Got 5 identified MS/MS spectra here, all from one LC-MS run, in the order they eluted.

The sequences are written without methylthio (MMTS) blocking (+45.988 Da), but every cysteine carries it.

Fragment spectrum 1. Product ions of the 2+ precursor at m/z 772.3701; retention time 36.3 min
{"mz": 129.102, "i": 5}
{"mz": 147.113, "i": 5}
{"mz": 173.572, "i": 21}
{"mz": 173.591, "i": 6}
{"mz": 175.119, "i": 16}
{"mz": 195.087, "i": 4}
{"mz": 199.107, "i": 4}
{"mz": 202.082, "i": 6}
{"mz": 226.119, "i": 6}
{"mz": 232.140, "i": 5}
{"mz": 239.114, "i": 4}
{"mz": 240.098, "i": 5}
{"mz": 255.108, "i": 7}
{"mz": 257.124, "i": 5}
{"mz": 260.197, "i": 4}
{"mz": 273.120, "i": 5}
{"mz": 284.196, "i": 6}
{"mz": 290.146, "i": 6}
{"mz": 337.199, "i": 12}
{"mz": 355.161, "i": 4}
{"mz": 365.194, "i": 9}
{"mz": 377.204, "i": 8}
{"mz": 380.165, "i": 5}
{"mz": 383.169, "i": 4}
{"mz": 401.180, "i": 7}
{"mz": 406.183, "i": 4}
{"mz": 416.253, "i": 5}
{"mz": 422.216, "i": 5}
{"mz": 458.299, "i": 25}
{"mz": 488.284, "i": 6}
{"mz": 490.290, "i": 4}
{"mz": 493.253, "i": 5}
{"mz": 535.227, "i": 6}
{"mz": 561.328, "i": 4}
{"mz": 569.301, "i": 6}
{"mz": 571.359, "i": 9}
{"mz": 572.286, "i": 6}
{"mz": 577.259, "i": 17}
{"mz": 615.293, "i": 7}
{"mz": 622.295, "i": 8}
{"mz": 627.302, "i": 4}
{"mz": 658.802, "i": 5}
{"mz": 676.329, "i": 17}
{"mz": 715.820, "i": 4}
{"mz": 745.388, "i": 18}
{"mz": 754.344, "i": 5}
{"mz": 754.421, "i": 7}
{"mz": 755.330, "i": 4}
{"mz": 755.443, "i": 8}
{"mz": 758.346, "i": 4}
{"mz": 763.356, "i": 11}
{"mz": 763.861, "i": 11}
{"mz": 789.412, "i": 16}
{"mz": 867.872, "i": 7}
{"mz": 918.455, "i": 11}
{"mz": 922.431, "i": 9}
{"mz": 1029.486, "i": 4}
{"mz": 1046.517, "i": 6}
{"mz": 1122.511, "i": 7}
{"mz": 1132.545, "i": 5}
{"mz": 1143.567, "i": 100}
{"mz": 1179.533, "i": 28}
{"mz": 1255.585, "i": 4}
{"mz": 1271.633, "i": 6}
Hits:
* GSQQPQELVSEEGR, probability 99%
PTMs: none; Monoisotopic mass: 1542.7274 Da; Matched intensity: 44%; Measured neutral mass: 1542.726 Da
Matched peaks: y1 +R = 175.12 | y2 +G = 232.14 | y5 +SEE = 577.26 | y6 +V = 676.33 | y7 +L = 789.41 | y8 +E = 918.46 | y9 +Q = 1046.52 | y10 +P = 1143.57 | y10++ = 572.29 | y11 +Q = 1271.63 | b3 +GSQ = 273.12 | b4 +Q = 401.18 | b7 +PQE = 755.33 | y9-NH3 = 1029.49 | b3-H2O = 255.11 | b4-H2O = 383.17 | precursor-NH3++ = 763.86 | int(QP) = 226.12 | int(QQ) = 257.12 | int(PQE) = 355.16

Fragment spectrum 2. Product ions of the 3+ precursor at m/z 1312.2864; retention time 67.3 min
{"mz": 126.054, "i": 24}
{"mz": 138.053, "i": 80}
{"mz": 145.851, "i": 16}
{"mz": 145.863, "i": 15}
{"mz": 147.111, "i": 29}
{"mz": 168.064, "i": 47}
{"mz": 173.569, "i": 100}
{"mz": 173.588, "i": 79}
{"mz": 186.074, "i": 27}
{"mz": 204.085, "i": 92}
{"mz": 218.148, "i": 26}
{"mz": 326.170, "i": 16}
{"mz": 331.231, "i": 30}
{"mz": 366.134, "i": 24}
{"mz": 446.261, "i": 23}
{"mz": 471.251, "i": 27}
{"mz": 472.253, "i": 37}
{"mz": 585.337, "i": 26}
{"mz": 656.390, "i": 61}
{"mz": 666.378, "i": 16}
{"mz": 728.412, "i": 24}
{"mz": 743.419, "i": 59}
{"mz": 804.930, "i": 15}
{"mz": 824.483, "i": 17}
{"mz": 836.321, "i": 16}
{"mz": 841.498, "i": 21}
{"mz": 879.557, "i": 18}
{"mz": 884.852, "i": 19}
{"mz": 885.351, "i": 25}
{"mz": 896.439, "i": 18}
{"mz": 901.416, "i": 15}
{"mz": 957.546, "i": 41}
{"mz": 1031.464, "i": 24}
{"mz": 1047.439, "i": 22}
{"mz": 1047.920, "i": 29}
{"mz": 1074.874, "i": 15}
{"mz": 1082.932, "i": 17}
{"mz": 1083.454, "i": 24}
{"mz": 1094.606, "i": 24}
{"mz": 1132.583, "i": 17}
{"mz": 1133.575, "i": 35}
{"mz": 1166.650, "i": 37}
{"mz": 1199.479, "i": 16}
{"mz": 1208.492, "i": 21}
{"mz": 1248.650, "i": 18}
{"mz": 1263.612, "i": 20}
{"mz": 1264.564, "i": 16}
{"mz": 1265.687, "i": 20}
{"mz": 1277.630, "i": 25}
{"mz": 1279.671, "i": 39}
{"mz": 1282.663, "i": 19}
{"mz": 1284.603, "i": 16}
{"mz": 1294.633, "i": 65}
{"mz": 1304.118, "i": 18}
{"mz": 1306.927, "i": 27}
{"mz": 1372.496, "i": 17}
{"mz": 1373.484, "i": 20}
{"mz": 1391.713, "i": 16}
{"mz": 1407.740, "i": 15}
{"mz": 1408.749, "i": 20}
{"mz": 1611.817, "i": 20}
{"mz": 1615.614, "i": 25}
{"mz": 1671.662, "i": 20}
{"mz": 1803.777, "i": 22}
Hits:
* CSDAAGYPHATHDLEGPPLDAYSIQGQHTISPLDLAK, probability 90%
PTMs: only the fixed ones; Monoisotopic mass: 3933.8302 Da; Matched intensity: 30%; Measured neutral mass: 3933.837 Da
Matched peaks: y1 +K = 147.11 | y2 +A = 218.15 | y3 +L = 331.23 | y4 +D = 446.26 | y6 +PL = 656.39 | y7 +S = 743.42 | y9 +TI = 957.55 | y10 +H = 1094.61 | y12 +GQ = 1279.67 | y13 +Q = 1407.74 | y21++ = 1132.58 | b13 = 1372.50 | b16 +LEG = 1671.66 | b16++ = 836.32 | b17++ +P = 884.85 | b20++ +PLD = 1047.44 | b21++ +A = 1082.93 | b24++ +YSI = 1264.56 | int(PLD) = 326.17 | b17++ iso1 = 885.35 | y13 iso1 = 1408.75

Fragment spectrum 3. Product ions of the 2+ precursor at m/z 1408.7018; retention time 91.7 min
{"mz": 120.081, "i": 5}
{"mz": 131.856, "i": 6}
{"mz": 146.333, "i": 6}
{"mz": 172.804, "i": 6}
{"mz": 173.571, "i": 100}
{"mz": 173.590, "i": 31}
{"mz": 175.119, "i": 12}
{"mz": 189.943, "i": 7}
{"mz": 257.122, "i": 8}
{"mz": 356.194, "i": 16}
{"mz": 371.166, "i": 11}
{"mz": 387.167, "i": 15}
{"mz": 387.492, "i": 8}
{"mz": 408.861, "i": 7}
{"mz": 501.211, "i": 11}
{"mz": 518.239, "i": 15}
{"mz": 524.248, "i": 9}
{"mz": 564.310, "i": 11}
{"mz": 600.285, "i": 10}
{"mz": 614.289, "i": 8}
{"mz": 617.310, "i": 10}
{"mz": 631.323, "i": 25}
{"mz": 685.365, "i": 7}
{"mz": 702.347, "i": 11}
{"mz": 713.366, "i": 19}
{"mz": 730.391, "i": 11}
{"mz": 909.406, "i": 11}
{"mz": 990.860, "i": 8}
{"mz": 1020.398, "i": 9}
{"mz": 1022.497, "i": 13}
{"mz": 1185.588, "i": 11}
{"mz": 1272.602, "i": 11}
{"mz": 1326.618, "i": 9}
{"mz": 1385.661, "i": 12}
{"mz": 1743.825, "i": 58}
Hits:
* LNQQFVPFTQLDLSYLQQEAYDR, probability 90%
PTMs: none; Monoisotopic mass: 2815.3817 Da; Matched intensity: 36%; Measured neutral mass: 2815.389 Da
Matched peaks: y1 +R = 175.12 | y4 +AYD = 524.25 | y7 +QQE = 909.41 | y8 +L = 1022.50 | y10 +SY = 1272.60 | y11 +L = 1385.66 | b3 +LNQ = 356.19 | b5 +QF = 631.32 | b6 +V = 730.39 | b5-NH3 = 614.29 | b6-NH3 = 713.37 | int(NQQ) = 371.17 | int(NQQF) = 518.24 | int(PFTQLD) = 702.35 | Imm-F = 120.08

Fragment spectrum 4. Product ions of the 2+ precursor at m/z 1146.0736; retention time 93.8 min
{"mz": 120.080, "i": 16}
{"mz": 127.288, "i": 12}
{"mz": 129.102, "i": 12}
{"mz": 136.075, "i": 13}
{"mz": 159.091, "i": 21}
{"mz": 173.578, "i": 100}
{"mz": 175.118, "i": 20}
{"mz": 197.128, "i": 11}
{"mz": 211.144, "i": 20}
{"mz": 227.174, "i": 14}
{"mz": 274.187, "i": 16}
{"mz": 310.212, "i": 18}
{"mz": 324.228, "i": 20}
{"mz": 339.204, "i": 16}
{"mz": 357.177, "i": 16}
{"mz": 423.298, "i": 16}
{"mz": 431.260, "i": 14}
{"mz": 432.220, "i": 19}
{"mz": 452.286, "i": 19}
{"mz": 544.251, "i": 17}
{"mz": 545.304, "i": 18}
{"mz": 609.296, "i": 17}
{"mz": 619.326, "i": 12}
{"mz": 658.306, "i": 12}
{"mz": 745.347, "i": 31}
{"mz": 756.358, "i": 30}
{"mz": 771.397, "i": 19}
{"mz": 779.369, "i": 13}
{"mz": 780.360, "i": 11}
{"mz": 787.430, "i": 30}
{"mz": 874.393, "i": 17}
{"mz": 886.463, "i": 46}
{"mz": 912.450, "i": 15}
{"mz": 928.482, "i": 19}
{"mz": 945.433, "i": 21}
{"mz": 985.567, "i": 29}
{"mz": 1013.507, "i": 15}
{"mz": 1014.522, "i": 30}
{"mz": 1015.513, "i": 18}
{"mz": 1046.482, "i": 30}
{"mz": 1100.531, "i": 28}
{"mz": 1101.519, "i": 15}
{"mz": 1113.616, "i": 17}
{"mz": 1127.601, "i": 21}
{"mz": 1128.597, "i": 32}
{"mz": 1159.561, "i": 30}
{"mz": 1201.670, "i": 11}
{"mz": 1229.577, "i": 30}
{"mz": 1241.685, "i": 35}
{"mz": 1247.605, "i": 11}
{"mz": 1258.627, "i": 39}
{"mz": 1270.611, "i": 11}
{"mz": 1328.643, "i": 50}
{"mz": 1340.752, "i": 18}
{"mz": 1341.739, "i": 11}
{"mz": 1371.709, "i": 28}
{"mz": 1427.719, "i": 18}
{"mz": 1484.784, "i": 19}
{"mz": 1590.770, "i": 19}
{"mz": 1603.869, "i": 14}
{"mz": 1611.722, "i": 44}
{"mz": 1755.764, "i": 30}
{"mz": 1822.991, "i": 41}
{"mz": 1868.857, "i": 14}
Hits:
* VPLILGSPEDVQEYLSCVQR, probability 90%
PTMs: only the fixed ones; Monoisotopic mass: 2290.1337 Da; Matched intensity: 12%; Measured neutral mass: 2290.133 Da
Matched peaks: y1 +R = 175.12 | y10 = 1270.61 | y13 +PED = 1611.72 | y15 +GS = 1755.76 | y16 +L = 1868.86 | b2 +VP = 197.13 | b3 +L = 310.21 | b4 +I = 423.30 | Imm-Y = 136.08
Probable co-eluting peptide: IAEGVPQLLIVLTAEPSGDDVR/2 at m/z 1146.63, with y2 = 274.19 | y7 = 745.35 | y8 = 874.39 | y9 = 945.43 | y10 = 1046.48 | y11 = 1159.56 | y12 = 1258.63 | y13 = 1371.71 | y17 = 1822.99

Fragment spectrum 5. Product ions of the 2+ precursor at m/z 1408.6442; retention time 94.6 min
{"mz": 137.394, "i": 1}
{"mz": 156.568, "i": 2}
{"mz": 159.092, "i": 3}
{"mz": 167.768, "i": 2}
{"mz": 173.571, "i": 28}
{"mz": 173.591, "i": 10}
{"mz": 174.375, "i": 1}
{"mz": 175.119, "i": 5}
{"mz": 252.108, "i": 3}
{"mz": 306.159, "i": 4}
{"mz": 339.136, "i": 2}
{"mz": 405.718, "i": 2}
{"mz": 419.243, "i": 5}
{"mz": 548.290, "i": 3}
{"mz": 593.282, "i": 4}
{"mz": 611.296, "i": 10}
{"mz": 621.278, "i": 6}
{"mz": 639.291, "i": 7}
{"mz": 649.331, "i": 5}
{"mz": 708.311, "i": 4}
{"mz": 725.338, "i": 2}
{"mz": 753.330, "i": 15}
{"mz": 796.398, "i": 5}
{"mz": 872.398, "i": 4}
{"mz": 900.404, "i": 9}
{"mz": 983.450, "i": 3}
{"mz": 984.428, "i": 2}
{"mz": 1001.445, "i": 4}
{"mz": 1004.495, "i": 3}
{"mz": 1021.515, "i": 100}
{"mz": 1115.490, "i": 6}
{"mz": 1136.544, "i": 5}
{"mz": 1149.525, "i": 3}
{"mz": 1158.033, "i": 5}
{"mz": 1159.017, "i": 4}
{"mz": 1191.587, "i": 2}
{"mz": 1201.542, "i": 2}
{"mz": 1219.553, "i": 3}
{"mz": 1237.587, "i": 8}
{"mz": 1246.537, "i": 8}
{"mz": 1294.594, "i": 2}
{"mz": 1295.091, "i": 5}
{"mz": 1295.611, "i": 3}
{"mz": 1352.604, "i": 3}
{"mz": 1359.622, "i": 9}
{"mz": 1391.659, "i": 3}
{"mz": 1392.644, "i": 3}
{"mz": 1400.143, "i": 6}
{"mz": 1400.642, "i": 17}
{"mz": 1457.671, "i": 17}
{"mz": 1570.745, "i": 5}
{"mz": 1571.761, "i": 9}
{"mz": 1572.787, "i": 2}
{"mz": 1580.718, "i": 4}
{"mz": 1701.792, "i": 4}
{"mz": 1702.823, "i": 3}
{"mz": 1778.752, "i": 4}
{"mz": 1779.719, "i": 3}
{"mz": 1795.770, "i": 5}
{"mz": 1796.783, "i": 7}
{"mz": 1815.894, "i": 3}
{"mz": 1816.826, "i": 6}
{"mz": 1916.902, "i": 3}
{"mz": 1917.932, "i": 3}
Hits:
* LDWSHNFTNMLGYTDPQFTELMR, probability 99%
PTMs: none; Monoisotopic mass: 2815.2734 Da; Matched intensity: 77%; Measured neutral mass: 2815.274 Da
Matched peaks: y1 +R = 175.12 | y2 +M = 306.16 | y3 +L = 419.24 | y4 +E = 548.29 | y5 +T = 649.33 | y6 +F = 796.40 | y8 +PQ = 1021.52 | y9 +D = 1136.54 | y10 +T = 1237.59 | y11 +Y = 1400.64 | y12 +G = 1457.67 | y13 +L = 1570.75 | y14 +M = 1701.79 | y16 +TN = 1916.90 | y19++ +HNF = 1158.03 | y20++ +S = 1201.54 | y21++ +W = 1294.59 | b5 = 639.29 | b6 +N = 753.33 | b7 +F = 900.40 | b8 +T = 1001.45 | b9 +N = 1115.49 | b10 +M = 1246.54 | b11 +L = 1359.62 | b15 = 1795.77 | y8-NH3 = 1004.50 | y19-NH3++ = 1149.53 | b5-H2O = 621.28 | b8-H2O = 983.45 | b8-NH3 = 984.43 | b15-NH3 = 1778.75 | a5 = 611.30 | a6 = 725.34 | a7 = 872.40 | precursor-NH3++ = 1400.14 | int(HN) = 252.11 | Imm-W = 159.09 | y21++ iso1 = 1295.09 | y13 iso1 = 1571.76 | b15 iso1 = 1796.78

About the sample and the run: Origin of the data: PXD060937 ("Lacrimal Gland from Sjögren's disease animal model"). Species: Mus musculus. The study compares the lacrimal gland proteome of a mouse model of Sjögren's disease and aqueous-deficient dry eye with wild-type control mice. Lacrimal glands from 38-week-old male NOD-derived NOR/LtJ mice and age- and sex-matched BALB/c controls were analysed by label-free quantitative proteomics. Lacrimal glands lysed in 8 M urea buffer, sonicated; 200 µg protein digested with trypsin/Lys-C on S-Trap; nanoLC (C18, 120 min gradient) on Orbitrap Fusion, DDA top-20 HCD, label-free quantitation. The sample: material: lacrimal gland; strain: NOR/LtJ (NOD-derived); health: Sjögren's disease model (dry eye); time: 38 weeks of age; extract: urea lysate, S-Trap tryptic digest. Peptides were generated by digestion with trypsin. Recorded with HCD fragmentation (instrument: Orbitrap Fusion ETD).